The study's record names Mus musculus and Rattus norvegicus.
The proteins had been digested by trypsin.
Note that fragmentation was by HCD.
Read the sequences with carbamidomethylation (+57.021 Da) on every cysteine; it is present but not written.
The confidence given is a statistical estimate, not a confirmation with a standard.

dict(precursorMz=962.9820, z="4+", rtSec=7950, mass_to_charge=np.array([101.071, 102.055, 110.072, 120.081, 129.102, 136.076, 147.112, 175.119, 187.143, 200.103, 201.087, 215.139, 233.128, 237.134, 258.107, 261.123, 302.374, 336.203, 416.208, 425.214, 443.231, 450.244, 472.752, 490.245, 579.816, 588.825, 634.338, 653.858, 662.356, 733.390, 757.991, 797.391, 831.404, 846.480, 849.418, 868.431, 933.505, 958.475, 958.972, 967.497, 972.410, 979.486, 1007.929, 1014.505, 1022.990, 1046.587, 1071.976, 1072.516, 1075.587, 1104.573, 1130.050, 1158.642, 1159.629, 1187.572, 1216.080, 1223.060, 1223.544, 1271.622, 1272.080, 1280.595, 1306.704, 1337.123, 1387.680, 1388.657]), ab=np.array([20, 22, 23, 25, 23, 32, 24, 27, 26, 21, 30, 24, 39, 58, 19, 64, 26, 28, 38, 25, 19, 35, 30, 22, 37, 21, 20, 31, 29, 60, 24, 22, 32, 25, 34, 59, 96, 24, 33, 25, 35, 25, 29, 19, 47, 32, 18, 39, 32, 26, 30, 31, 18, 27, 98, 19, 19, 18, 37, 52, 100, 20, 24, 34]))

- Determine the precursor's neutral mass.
  That works out to 3847.899 Da: (m/z − 1.00728) × 4.

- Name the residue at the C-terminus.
  Arginine, i.e. R.

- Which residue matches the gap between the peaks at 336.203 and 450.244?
  Gap: 114.041 | Match: asparagine (N) | Residue mass: 114.043

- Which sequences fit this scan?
  VHVNPSQSLLTLEGDDVETFNHALQHVAYMNTLR
Reliability: 99%

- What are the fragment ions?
  1216.080 (y(21)++), 868.431 (y(7)+), 237.134 (b(2)+), 1280.595 (y(22)++), 1022.990 (y(17)++), 1072.516 (y(18)++), 416.208 (b(8)-H2O++), 1272.080 (y(22)-NH3++), 579.816 (b(11)-H2O++), 450.244 (b(4)+), 849.418 (b(8)+), 958.972 (b(18)-NH3++), 1075.587 (b(10)+), 831.404 (b(8)-H2O+), 136.076 (Imm-Y), 1158.642 (b(11)-H2O+), 1130.050 (y(19)++), 472.752 (b(9)-H2O++), 336.203 (b(3)+), 1187.572 (y(20)++), 175.119 (y(1)+), 187.143 (internal LT-CO), 1104.573 (y(9)+), 425.214 (b(8)++), 120.081 (Imm-F), 967.497 (y(8)+), 958.475 (y(16)++), 215.139 (internal LT), 1387.680 (y(24)++), 110.072 (Imm-H), 797.391 (y(6)+), 102.055 (Imm-E), 588.825 (b(11)++), 1337.123 (y(23)++), 101.071 (Imm-Q), 634.338 (b(6)+), 1014.505 (y(17)-NH3++), 1159.629 (b(11)-NH3+), 1271.622 (y(22)-H2O++)

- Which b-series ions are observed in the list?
  b2, b3, b4, b6, b8, b10 and b11.

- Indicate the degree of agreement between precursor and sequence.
  That is an error of +1.0 ppm, since the calculated m/z is 962.9811.

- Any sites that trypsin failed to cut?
  There are none.